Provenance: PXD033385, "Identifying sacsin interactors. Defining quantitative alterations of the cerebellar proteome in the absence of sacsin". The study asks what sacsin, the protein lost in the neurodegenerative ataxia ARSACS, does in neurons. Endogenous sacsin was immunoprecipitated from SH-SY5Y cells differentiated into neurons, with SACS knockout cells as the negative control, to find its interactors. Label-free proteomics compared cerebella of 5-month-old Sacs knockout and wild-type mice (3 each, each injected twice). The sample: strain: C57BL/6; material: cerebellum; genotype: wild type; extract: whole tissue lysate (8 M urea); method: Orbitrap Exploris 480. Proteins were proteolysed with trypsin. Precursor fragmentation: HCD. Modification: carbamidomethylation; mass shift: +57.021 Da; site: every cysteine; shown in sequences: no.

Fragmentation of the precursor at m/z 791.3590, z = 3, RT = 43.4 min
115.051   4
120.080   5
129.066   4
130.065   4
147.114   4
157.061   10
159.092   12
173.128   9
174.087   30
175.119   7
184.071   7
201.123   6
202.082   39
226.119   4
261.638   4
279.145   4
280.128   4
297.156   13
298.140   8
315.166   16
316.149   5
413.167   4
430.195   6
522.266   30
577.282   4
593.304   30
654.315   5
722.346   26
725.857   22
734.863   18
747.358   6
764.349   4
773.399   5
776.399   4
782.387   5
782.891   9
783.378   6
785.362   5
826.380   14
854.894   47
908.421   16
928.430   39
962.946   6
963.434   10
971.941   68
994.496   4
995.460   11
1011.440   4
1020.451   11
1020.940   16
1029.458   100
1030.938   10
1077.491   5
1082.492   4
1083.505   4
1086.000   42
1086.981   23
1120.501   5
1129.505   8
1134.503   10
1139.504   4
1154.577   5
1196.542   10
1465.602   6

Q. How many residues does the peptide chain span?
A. 22 residues in total.

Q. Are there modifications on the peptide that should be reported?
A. No, there is none to report.

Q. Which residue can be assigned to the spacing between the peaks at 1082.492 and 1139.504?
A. The observed gap, 57.012, agrees with the residue mass of glycine (G), 57.021.

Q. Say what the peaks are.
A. 175.119 y1, 522.266 y4, 261.638 y4²⁺, 593.304 y5, 297.156 y5²⁺, 722.346 y6, 908.421 y7, 995.460 y8, 1082.492 y9, 1139.504 y10, 1196.542 y11, 826.380 y15²⁺, 854.894 y16²⁺, 928.430 y17²⁺, 971.941 y18²⁺, 1029.458 y19²⁺, 1086.000 y20²⁺, 1129.505 y21²⁺, 202.082 b2, 315.166 b3, 430.195 b4, 962.946 y18-H2O²⁺, 963.434 y18-NH3²⁺, 1020.451 y19-H2O²⁺, 1020.940 y19-NH3²⁺, 1077.491 y20-NH3²⁺, 1120.501 y21-H2O²⁺, 184.071 b2-H2O, 298.140 b3-NH3, 413.167 b4-NH3, 174.087 a2, 785.362 p-H2O³⁺, 115.051 internal-GG, 173.128 internal-SL-CO, 201.123 internal-SL, 316.149 internal-SLD, 120.080 F immonium, 159.092 W immonium, 1083.505 y9 isotope

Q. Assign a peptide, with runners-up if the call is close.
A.
1. NSLDSFGGRNQGGSSWEAPYSR: 99%

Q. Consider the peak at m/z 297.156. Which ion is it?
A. That's y5²⁺ at m/z 297.156, in other words the last 5 residues (APYSR), charge 2+.

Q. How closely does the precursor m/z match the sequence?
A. Calculated m/z: 791.3599; error: -1.1 ppm.

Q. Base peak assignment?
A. What appears at m/z 1029.458 is y19²⁺, namely the last 19 residues (DSFGGRNQGGSSWEAPYSR), charge 2+.